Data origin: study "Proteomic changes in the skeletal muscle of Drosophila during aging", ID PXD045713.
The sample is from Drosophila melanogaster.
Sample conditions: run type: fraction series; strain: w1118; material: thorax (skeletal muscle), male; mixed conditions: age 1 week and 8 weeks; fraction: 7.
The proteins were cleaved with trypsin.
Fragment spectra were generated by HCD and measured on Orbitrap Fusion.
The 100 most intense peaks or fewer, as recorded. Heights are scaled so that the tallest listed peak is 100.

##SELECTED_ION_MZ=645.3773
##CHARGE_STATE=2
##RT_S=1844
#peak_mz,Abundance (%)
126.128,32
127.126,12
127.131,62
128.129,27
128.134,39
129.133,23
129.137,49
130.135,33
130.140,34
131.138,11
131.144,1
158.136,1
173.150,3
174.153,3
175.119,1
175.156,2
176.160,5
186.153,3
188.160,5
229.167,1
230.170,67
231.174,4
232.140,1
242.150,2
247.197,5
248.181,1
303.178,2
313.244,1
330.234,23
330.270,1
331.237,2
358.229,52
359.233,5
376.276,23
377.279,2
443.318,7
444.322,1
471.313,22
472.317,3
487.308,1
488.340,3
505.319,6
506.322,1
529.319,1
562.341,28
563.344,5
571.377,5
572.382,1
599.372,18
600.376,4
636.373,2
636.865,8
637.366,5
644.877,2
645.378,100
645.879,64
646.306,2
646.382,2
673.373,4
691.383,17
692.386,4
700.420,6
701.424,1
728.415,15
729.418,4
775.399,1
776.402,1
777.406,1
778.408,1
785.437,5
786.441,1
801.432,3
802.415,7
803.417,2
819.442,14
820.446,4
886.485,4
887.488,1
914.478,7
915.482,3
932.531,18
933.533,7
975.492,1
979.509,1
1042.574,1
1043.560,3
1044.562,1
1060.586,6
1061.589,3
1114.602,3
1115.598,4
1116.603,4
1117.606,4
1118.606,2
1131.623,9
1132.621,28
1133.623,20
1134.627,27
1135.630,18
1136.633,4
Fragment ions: y1 +K(tmt) 376.276 | y2 +E 505.319 | y3 +G 562.341 | y4 +E 691.383 | y5 +Q 819.442 | y6 +L 932.531 | b1 +(tmt)-Q 358.229 | b2 +L 471.313 | b3 +Q 599.372 | b4 +E 728.415 | b5 +G 785.437 | b6 +E 914.478 | y2-H2O 487.308 | y4-H2O 673.373 | y5-H2O 801.432 | y5-NH3 802.415 | a1 330.234 | a2 443.318 | a3 571.377 | a4 700.420 | a6 886.485 | precursor-H2O(2+) 636.373 | precursor-NH3(2+) 636.865 | precursor(2+) 645.378 | LQ internal 242.150 | whole tag 230.170 | reporter ion 126.128 | reporter ion 127.126 | reporter ion 127.131 | reporter ion 128.129 | reporter ion 128.134 | reporter ion 129.133 | reporter ion 129.137 | reporter ion 130.135 | reporter ion 130.140 | reporter ion 131.138 | reporter ion 131.144 | whole tag 13C 231.174 | a1 13C 331.237 | b1 13C 359.233 | y1 13C 377.279 | a2 13C 444.322 | b2 13C 472.317 | y2 13C 506.322 | y3 13C 563.344 | a3 13C 572.382 | b3 13C 600.376 | precursor-NH3(2+) 13C 637.366 | precursor(2+) 13C 645.879 | precursor(2+) 13C2 646.382 | y4 13C 692.386 | a4 13C 701.424 | b4 13C 729.418 | b5 13C 786.441 | y5-NH3 13C 803.417 | y5 13C 820.446 | a6 13C 887.488 | b6 13C 915.482 | y6 13C 933.533
Peptide: (tmt)-QLQEGEK(tmt)
Conf.: secure, 99%
Not ruled out: none
Modified residues: a TMT 6/10/11-plex tag on the N-terminus and a TMT 6/10/11-plex tag on K7 | Calculated mass: 1288.7393 Da | Error: +0.6 ppm | Cleavages seen: 6 of 6 | Precursor neutral mass: 1288.740 Da | Order taken from the database: none